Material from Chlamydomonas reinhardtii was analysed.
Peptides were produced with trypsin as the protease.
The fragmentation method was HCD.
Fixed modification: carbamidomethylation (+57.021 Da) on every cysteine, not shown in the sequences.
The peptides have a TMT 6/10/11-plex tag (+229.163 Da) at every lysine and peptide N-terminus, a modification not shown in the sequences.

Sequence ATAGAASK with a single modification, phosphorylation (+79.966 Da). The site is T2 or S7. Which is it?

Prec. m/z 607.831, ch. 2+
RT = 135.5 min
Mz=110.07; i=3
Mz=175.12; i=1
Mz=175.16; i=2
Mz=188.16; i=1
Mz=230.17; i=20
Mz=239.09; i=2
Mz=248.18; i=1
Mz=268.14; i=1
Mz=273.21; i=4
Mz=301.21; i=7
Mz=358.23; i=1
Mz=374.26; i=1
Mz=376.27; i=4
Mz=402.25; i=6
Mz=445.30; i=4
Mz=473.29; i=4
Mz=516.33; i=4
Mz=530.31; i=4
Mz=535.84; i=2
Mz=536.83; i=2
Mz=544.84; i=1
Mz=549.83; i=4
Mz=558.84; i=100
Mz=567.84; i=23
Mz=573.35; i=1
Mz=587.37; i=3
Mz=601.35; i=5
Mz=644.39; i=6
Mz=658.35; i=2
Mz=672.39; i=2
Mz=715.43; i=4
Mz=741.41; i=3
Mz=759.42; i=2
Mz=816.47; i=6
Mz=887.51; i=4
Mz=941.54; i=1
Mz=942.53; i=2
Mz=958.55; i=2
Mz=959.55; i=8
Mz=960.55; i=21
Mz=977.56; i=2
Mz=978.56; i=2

b2 at 402.25, b4 at 530.31 and b5 at 601.35: consistent with S7, not with T2. Localized to S7: ATAGAAS(ph)K.

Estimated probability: 99%
Labelled peaks: 230.17 [cleaved tag] | 273.21 [a1] | 301.21 [b1] | 374.26 [a2] | 376.27 [y1] | 402.25 [b2] | 445.30 [a3] | 473.29 [b3] | 516.33 [y3-H3PO4] | 530.31 [b4] | 558.84 [precursor-H3PO4++] | 573.35 [a5] | 587.37 [y4-H3PO4] | 601.35 [b5] | 644.39 [y5-H3PO4] | 672.39 [b6] | 715.43 [y6-H3PO4] | 741.41 [b7-H3PO4] | 816.47 [y7-H3PO4]